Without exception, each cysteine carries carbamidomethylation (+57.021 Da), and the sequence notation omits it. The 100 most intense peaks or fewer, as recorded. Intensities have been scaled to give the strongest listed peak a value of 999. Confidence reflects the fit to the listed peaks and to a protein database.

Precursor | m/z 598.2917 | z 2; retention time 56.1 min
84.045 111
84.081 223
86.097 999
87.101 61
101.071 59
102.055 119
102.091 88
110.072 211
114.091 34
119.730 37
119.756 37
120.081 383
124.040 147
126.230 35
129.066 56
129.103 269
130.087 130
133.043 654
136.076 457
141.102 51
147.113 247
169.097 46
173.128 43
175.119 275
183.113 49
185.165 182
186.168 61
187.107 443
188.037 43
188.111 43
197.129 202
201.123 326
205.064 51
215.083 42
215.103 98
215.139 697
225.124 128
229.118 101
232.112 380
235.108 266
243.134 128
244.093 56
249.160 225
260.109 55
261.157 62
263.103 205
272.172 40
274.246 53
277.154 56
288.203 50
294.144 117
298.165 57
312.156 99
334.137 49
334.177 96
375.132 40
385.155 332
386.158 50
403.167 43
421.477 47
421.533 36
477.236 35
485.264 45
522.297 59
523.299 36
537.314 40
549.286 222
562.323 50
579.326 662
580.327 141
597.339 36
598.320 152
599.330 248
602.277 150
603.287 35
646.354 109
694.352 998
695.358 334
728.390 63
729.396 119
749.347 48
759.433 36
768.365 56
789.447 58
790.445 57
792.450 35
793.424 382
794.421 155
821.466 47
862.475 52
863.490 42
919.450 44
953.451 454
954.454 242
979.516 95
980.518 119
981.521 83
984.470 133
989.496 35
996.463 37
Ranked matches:
1. EICVDGSFLR, probability 0.99
Modifications: only the fixed ones | Theoretical neutral mass: 1194.5703 Da | Mass error: -1.2 ppm | Matched intensity: 56% | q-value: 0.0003 | Protein: Iron-sulfur cluster assembly 2 homolog, mitochondrial (Dmel\CG13623, Q9VC65) | Neutral mass: 1194.569 Da
Annotation:
84.05	imm(E-H2O)
86.10	imm(L/I)
87.10	imm(L/I) iso1
102.06	a1
120.08	imm(F)
133.04	imm(C(cam))
175.12	y1
187.11	int VD-CO
188.11	int VD-CO iso1
215.10	int VD
215.14	a2
225.12	b2-H2O
232.11	int CV-CO
235.11	int SF
243.13	b2
260.11	int CV
288.20	y2
375.13	int CVD
385.16	b3-H2O
386.16	b3-H2O iso1
403.17	b3
579.33	y5
580.33	y5 iso1
694.35	y6
695.36	y6 iso1
793.42	y7
794.42	y7 iso1
953.45	y8
954.45	y8 iso1

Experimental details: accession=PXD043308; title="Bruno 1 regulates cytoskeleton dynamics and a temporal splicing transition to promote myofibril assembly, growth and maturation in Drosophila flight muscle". The sample is from Drosophila melanogaster. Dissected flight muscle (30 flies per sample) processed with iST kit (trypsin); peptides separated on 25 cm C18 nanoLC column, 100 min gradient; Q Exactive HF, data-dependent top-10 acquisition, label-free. Protease: trypsin. The measurements used Q Exactive HF as the mass spectrometer and HCD for fragmentation.